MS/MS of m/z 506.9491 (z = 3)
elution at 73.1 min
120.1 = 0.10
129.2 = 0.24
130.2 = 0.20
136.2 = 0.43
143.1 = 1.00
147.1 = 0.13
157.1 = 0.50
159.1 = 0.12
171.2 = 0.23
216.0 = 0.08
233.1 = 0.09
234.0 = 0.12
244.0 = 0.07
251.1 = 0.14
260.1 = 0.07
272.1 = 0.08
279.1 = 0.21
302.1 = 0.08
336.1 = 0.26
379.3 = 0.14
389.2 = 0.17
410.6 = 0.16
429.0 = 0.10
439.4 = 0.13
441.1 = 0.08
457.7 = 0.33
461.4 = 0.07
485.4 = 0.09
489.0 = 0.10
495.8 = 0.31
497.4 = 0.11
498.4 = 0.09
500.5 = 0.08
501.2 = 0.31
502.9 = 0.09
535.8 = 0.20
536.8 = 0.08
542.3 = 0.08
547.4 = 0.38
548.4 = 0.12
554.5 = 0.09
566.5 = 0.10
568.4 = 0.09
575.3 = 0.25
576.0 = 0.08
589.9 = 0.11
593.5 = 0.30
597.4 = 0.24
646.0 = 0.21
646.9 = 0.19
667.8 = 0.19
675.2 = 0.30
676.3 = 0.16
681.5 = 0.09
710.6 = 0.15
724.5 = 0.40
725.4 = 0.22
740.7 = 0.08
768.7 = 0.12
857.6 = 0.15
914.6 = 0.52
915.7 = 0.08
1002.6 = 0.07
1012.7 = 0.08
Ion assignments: 147.1 = y1+ +K | 597.4 = y5+ | 710.6 = y6+ +I | 857.6 = y7+ +F | 914.6 = y8+ +G | 457.7 = y8++ | 535.8 = y10++ +GV | 593.5 = y11++ +D | 675.2 = y12++ +Y | 724.5 = y13++ +V | 171.2 = b2+ +AV | 129.2 = y1-H2O+ | 143.1 = a2+ | 501.2 = prec-H2O+++ | 120.1 = F immonium | 136.2 = Y immonium | 915.7 = y8+ 13C
Ranking:
1. AVYDGVGFIHILSK, 99%
Monoisotopic mass: 1517.8242 Da
Explained intensity: 44%
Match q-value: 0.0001
Order not fixed by the main ion series: G5-V6, H10-S13

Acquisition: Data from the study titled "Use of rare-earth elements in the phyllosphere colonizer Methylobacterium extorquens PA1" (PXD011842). The biological source of the sample is Methylorubrum extorquens PA1. Sample details: strain: PA1; material: bacterial cells; setting: in planta (Arabidopsis thaliana phyllosphere). Proteins were digested with trypsin. Spectra were acquired by HCD fragmentation; the instrument was Orbitrap Fusion. Fragments were measured at unit resolution, so match them within 0.5 m/z.